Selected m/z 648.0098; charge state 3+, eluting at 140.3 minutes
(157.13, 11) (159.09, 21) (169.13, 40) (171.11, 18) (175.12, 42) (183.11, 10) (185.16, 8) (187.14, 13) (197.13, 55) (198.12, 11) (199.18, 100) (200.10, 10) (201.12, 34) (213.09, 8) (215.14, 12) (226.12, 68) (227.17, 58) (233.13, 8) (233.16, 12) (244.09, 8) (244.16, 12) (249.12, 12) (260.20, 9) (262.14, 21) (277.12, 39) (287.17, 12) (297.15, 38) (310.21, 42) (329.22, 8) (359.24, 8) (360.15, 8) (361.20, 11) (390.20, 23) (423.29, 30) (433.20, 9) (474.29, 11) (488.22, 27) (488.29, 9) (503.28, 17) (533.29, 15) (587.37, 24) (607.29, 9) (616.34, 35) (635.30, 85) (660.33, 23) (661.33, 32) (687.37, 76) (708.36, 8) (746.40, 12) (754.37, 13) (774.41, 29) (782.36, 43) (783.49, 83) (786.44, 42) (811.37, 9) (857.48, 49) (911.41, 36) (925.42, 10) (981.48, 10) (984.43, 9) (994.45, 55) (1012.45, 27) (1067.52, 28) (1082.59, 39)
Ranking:
- RM(+31.99)PAFFETFPVILVDK (85%)
Elemental formula: C92H140N20O24S; Monoisotopic mass: 1941.0070 Da; Cleavages seen: 10 of 15; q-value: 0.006; Neutral mass: 1941.008 Da
What each peak is: b5 635.30, y7 783.49, b8-H2O 994.45, b6 782.36, int. PVI 310.21, b7 911.41, int. PVIL 423.29, b8 1012.45, b4 488.22, y5 587.37, y2 262.14, a6 754.37, y4 474.29, y3 361.20, a5 607.29

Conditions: Cleavage enzyme: trypsin. Instrument for these spectra: Q Exactive.